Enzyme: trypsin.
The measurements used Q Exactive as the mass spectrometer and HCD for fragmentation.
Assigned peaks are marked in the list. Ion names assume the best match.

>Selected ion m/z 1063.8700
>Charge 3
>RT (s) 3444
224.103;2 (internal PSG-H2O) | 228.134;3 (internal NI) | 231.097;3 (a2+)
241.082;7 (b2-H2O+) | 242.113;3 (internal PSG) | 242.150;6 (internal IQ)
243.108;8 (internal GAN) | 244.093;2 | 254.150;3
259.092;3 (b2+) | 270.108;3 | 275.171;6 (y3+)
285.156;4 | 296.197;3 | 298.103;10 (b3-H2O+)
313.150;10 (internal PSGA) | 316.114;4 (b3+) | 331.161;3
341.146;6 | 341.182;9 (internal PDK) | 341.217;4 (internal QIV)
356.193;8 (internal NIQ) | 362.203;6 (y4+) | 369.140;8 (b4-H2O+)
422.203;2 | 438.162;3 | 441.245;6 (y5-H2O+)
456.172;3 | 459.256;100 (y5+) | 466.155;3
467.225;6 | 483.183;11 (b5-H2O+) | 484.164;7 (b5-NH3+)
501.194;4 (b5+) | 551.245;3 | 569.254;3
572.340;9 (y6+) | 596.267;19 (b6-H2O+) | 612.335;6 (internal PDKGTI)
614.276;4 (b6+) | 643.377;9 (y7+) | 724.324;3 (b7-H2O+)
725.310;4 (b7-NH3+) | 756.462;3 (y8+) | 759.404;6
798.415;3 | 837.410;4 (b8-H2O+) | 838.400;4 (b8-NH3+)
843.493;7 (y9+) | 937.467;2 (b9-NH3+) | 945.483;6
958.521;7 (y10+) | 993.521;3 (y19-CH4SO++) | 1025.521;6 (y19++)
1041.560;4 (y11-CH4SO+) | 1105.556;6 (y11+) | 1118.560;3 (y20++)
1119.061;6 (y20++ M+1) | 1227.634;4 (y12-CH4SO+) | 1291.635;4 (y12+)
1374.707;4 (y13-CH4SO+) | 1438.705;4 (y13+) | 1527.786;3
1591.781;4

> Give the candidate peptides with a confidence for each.
EEGANIQIVWPDKGTIFWM(+15.99)DSLAIPSGAK [99%]